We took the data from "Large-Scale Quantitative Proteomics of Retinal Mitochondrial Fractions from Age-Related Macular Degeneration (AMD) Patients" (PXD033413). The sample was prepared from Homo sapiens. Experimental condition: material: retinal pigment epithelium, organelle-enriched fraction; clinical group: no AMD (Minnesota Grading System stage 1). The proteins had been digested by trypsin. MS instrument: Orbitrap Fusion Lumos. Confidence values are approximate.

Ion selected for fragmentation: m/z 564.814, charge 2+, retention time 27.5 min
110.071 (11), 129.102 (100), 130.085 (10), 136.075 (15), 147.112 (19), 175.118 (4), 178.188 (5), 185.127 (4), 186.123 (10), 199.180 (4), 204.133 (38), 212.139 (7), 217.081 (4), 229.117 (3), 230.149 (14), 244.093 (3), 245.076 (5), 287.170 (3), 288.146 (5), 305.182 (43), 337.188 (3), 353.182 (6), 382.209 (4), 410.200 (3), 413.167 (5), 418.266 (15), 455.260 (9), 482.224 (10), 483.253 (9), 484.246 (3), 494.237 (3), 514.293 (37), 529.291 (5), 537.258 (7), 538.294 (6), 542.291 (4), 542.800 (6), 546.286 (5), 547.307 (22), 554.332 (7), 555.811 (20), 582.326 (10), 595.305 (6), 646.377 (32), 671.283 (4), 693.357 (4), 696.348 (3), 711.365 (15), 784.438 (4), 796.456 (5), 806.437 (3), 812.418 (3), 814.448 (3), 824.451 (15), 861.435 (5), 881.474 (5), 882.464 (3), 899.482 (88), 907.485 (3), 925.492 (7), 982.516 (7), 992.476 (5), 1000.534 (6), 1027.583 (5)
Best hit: TKD(-18.01)GVVEITGK, 0.85
Molecular formula: C49H85N13O17 | Calculated mass: 1127.6186 Da | Explained intensity: 79% | Cleavages seen: 8 of 10 | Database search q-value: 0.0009 | From protein: Heat shock protein beta-1 (HSPB1, P04792) | Location: 113-123 | Taxon: Homo sapiens | Stretches of unproven order: D3-V5
Ions assigned:
- 129.102: y1-H2O
- 130.085: y1-NH3
- 147.112: y1
- 186.123: y2-H2O
- 204.133: y2
- 212.139: b2-H2O
- 229.117: internal VE
- 230.149: b2
- 287.170: y3-H2O
- 305.182: y3
- 353.182: internal D(-18.01)GVV
- 382.209: internal KD(-18.01)GV
- 418.266: y4
- 455.260: a5
- 483.253: b5
- 514.293: y10 2+
- 529.291: y5-H2O
- 547.307: y5
- 554.332: a6
- 555.811: p-H2O 2+
- 582.326: b6
- 646.377: y6
- 693.357: b7-H2O
- 711.365: b7
- 796.456: a8
- 806.437: b8-H2O
- 824.451: b8
- 881.474: y9-H2O
- 882.464: y9-NH3
- 899.482: y9
- 907.485: b9-H2O
- 925.492: b9
- 982.516: b10
- 1027.583: y10